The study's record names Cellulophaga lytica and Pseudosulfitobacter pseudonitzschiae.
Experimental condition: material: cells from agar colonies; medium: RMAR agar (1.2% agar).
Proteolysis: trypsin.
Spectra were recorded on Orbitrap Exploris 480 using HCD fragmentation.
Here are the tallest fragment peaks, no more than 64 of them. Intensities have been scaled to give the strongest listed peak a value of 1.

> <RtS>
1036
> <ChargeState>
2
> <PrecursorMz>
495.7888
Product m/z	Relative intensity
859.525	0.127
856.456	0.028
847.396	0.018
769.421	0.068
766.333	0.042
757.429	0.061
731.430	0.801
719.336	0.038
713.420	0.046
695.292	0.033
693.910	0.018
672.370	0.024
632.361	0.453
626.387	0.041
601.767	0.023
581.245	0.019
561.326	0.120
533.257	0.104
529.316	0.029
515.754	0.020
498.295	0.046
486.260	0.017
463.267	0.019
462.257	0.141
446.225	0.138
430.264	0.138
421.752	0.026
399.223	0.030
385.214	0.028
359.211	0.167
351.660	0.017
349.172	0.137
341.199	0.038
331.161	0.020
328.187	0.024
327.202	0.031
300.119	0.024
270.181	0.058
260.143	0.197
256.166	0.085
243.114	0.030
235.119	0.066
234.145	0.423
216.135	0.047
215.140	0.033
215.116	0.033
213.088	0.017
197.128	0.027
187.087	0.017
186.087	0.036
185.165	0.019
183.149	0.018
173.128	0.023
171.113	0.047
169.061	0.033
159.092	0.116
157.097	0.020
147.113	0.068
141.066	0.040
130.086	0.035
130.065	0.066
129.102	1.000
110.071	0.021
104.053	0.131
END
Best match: MKVAVLDSK
Confidence: 99%
PTMs: none
Chemical formula: C43H79N11O13S
Matched intensity: 75%
Bond coverage: 8 of 8
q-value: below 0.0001
Organism: Cellulophaga lytica
Matched peaks:
129.10	y_1-H2O
731.43	y_7
632.36	y_6
234.15	y_2
260.14	b_2
359.21	b_3
462.26	y_4
430.26	y_8++
349.17	y_3
104.05	Imm-M
859.53	y_8
561.33	y_5
147.11	y_1
757.43	b_7
270.18	internal-VAV
216.14	y_2-H2O
171.11	internal-VA
713.42	y_7-H2O
341.20	b_3-H2O
130.09	y_1-NH3
243.11	b_2-NH3
399.22	internal-AVLD
529.32	b_5
421.75	y_8-NH3++
328.19	internal-VLD
331.16	y_3-H2O
Looks chimeric with: ANPHSMGAWSPDSK/3 at m/z 495.56, with b_2 186.09, y_4 446.23, y_5 533.26, b_7 695.29, y_6 719.34, b_8 766.33, y_8 847.40